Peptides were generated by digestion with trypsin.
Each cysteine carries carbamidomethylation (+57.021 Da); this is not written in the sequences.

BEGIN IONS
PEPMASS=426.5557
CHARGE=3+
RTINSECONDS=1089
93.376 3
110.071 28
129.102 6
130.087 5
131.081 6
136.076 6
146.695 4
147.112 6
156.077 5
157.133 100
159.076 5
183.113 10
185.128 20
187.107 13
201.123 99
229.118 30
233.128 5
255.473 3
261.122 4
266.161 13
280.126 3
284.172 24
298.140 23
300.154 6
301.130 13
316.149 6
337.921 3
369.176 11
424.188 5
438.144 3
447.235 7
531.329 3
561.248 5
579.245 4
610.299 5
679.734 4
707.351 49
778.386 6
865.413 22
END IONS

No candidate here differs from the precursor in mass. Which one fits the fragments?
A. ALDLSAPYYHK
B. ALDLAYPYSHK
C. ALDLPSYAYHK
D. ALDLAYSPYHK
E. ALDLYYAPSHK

Option A, ALDLSAPYYHK.

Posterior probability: 99%
Assignments: a2 157.133 | int. LS 201.123 | y5 707.351 | int. LD 229.118 | immonium H 110.071 | y2 284.172 | int. DLS-H2O 298.140 | y7 865.413 | b2 185.128 | int. YH 301.130 | y2-H2O 266.161 | int. LS-H2O 183.113 | y3 447.235 | y6 778.386 | y1 147.112 | b3 300.154 | y1-H2O 129.102 | int. DLS 316.149 | int. SA-CO 131.081 | immonium Y 136.076 | y4 610.299 | y1-NH3 130.087 | int. PYYH 561.248 | int. PY-CO 233.128 | int. PYY 424.188 | int. SA 159.076 | int. PY 261.122